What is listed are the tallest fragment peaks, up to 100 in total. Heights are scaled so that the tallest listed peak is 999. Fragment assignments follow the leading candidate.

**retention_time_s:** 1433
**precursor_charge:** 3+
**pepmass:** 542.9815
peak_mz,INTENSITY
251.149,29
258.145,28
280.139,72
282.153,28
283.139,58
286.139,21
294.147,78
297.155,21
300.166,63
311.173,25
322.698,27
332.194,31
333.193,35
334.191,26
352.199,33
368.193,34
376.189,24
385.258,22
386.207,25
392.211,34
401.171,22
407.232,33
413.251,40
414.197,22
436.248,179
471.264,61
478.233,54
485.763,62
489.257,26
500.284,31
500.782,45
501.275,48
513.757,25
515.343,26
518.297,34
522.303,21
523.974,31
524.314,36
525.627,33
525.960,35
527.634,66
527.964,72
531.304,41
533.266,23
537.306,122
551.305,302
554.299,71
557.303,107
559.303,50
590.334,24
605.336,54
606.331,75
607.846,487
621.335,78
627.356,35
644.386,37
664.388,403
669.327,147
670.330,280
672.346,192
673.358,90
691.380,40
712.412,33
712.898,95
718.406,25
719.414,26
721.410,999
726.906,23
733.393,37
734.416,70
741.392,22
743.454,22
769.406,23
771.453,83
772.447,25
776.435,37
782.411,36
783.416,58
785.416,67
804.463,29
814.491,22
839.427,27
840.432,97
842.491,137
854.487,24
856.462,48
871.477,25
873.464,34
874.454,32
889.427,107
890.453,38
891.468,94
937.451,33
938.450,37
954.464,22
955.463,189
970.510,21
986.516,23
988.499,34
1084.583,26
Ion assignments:
  515.343 y(4)
  644.386 y(5)
  322.698 y(5)++
  500.782 y(8)++
  551.305 y(9)++
  607.846 y(10)++
  664.388 y(11)++
  721.410 y(12)++
  523.974 y(13)+++
  300.166 b(3)
  413.251 b(4)
  726.906 b(13)++
  627.356 y(5)-NH3
  854.487 y(7)-NH3
  1084.583 y(9)-NH3
  712.412 y(12)-H2O++
  712.898 y(12)-NH3++
  282.153 b(3)-H2O
  283.139 b(3)-NH3
  718.406 b(13)-NH3++
  385.258 a(4)
  537.306 precursor-NH3+++
Top candidate: GKNLLTENIEALRR (0.99)
PTMs: none
Molecular formula: C69H123N23O22
Theoretical neutral mass: 1625.9213 Da
Precursor mass error: +0.8 ppm
Share of listed intensity explained: 41%
Cleavages seen: 9 of 13
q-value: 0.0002
Taxon: Myxococcus xanthus
Measured neutral mass: 1625.923 Da
Stretches of unproven order: E7-I9, A11-R13

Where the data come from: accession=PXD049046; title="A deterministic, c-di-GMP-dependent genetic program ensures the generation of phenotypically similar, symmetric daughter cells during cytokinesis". Taxonomy: Myxococcus xanthus. The sample: material: cells; treatment: biotin 100 µM and cephalexin 35 µg/ml; time: 4 h; medium: 1% CTT liquid medium; extract: streptavidin enrichment of biotinylated proteins, on-bead tryptic digest. Digestion was done with trypsin. Note that the data were acquired on Orbitrap Exploris 480 with HCD fragmentation.